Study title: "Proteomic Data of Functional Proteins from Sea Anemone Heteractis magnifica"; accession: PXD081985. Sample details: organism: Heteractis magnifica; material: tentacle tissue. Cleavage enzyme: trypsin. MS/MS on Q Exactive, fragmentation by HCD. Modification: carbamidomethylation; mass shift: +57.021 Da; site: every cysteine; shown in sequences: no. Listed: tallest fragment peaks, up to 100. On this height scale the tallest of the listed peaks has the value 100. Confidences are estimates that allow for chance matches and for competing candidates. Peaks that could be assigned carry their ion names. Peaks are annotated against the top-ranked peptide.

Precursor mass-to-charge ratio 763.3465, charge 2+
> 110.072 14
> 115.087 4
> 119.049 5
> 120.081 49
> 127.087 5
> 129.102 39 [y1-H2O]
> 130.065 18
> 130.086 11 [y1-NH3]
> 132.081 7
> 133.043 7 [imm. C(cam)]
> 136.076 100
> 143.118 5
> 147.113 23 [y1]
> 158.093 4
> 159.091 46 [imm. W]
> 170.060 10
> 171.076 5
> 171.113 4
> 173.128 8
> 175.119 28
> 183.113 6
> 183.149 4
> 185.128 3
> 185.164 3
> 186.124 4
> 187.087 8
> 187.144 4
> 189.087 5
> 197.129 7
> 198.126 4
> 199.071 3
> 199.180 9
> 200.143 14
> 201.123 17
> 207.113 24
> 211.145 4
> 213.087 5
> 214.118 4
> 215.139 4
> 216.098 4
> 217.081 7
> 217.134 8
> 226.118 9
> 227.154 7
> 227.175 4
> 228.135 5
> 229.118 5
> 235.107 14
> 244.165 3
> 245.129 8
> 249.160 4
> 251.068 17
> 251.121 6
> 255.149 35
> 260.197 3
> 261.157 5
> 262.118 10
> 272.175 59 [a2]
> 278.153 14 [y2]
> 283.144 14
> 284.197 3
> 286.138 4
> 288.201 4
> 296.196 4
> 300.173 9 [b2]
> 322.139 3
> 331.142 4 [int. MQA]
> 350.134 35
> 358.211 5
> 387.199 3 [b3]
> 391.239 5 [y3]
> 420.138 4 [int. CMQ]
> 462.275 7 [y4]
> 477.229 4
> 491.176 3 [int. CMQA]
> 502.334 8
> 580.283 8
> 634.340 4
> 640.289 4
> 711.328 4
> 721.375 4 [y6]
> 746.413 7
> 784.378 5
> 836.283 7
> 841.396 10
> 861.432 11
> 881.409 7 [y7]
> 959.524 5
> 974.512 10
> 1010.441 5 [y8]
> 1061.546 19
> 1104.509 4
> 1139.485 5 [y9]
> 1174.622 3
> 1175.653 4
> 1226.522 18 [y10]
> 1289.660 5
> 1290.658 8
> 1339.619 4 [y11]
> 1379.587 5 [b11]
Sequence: WLSEECMQAIMK (99%)
Calculated monoisotopic mass: 1524.6775 Da | Share of listed intensity explained: 27% | Residues the ladder does not order: M7-Q8